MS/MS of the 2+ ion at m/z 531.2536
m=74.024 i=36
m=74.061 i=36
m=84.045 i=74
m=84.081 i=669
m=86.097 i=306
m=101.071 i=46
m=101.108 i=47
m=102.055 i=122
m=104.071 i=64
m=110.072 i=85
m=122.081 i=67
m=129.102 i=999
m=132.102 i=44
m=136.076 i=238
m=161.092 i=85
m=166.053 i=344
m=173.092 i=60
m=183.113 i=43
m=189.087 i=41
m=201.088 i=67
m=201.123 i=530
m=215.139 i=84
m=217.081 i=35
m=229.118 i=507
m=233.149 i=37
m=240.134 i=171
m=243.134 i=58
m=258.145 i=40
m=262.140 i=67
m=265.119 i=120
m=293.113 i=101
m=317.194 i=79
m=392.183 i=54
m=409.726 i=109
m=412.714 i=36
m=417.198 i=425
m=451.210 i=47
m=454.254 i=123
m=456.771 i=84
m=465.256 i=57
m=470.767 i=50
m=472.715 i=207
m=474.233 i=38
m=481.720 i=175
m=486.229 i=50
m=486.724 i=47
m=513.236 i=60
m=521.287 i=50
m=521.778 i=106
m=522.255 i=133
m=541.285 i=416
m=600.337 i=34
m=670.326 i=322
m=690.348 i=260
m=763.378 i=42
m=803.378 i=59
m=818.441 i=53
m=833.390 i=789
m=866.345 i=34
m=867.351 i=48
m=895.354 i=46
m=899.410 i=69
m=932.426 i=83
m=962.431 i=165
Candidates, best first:
- VEYESHRAA: 0.99
Elemental formula: C45H68N14O16
Monoisotopic mass: 1060.4938 Da
Error: -1.1 ppm
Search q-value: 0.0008
Peak identities: 833.390 (y(7)), 201.123 (a(2)), 229.118 (b(2)), 417.198 (y(7) 2+), 541.285 (y(5)), 670.326 (y(6)), 136.076 (imm. Y), 472.715 (y(8)-H2O 2+), 481.720 (y(8) 2+), 962.431 (y(8)), 522.255 (prec-H2O 2+), 454.254 (y(4)), 102.055 (imm. E), 265.119 (internal EY-CO), 293.113 (internal EY), 161.092 (y(2)), 110.072 (imm. H), 317.194 (y(3)), 84.045 (imm. E-H2O), 262.140 (y(5)-H2O 2+), 392.183 (b(3)), 451.210 (b(7) 2+), 486.724 (b(8) 2+), 189.087 (internal ES-CO), 217.081 (internal ES)

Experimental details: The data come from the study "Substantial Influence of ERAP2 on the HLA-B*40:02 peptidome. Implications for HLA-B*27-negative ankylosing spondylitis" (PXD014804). The material is from Homo sapiens. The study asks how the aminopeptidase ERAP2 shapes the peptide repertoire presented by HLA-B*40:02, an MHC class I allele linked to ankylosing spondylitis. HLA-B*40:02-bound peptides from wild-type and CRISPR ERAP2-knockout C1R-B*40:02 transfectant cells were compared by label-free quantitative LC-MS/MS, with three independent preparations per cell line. Experimental condition: strain: HMy2.C1R transfected with HLA-B*40:02; material: B lymphoblastoid cells; extract: HLA class I-bound peptides (W6/32 immunoaffinity, acid elution). Digestion enzyme: none used. Mass spectrometer Q Exactive, fragmentation HCD.